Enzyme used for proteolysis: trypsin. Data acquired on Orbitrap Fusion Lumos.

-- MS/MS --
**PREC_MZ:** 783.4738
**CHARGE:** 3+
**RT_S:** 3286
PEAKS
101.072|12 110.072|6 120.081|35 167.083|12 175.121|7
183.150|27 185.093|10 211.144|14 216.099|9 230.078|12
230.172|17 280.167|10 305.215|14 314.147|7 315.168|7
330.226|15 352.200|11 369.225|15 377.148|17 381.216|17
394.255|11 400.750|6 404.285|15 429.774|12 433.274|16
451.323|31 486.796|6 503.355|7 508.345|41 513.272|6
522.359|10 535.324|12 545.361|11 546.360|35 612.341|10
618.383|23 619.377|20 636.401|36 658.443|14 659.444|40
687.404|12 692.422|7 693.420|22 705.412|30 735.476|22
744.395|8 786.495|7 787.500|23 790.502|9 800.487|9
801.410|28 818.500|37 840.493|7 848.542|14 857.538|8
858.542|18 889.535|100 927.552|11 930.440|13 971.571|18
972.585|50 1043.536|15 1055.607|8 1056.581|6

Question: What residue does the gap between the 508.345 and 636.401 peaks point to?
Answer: For a gap of 128.056, the match is glutamine (Q), with residue mass 128.059.

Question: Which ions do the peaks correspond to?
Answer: b6 at 889.54, y2 at 508.35, b5 at 818.50, y3 at 636.40, y1 at 451.32, b4 at 705.41, b3 at 618.38, y4 at 735.48, y3-NH3 at 619.38, b1 at 404.29, tag ion at 305.22, imm(Q) at 101.07, b4-H2O at 687.40, int(PSITNV) at 612.34, b5-H2O at 800.49, a5 at 790.50, b8-H2O at 1055.61, b2 at 503.36, int(TNV) at 315.17, int(PSITN) at 513.27

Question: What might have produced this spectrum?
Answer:
* [TMTpro]-VVDSLAPSITNVLVQGK[TMTpro] (prob. 99%)
Apparently also in the isolation window: [TMTpro]-QLLQANPILESFGNAK[TMTpro] (3+), giving y2 at 522.36, b2 at 546.36, b3 at 659.44, b4 at 787.50, y5 at 840.49, b5 at 858.54, b6 at 972.59